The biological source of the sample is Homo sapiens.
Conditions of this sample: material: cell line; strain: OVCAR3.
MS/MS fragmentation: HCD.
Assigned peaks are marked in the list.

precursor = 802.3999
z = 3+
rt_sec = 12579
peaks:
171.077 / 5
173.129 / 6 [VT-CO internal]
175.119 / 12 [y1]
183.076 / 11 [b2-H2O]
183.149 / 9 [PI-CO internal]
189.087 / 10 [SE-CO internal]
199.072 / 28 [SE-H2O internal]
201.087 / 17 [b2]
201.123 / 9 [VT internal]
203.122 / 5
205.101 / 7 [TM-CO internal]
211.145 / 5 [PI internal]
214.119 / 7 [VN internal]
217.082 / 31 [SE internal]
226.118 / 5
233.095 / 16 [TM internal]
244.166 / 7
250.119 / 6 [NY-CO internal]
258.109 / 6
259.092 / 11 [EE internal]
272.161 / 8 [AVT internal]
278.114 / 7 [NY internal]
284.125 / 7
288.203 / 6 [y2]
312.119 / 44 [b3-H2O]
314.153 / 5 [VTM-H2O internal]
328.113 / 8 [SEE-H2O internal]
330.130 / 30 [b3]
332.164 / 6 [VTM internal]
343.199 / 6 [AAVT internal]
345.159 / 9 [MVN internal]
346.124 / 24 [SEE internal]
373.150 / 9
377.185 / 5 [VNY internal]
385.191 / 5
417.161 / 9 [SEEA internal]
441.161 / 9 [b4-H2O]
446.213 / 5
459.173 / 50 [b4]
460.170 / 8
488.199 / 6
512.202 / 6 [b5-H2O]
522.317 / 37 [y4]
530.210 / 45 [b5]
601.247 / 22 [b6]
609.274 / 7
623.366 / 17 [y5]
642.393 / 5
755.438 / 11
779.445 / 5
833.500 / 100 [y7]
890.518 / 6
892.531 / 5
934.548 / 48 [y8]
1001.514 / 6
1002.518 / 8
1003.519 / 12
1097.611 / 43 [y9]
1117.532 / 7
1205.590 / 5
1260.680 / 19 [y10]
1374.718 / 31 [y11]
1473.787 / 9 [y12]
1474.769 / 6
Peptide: [+42.0106]-ASEEAAVTMVNYYTPITPHLR
Estimated confidence: 0.99
Modified residues: acetylation on the N-terminus
Chemical formula: C107H165N27O34S
Monoisotopic mass: 2404.1733 Da
Share of listed intensity explained: 84%
Backbone bonds with an ion: 15 of 20
Organism: Homo sapiens
Observed mass: 2404.178 Da
Order not fixed by the main ion series: A1-S2, V7-M9, P15-I16, P18-H19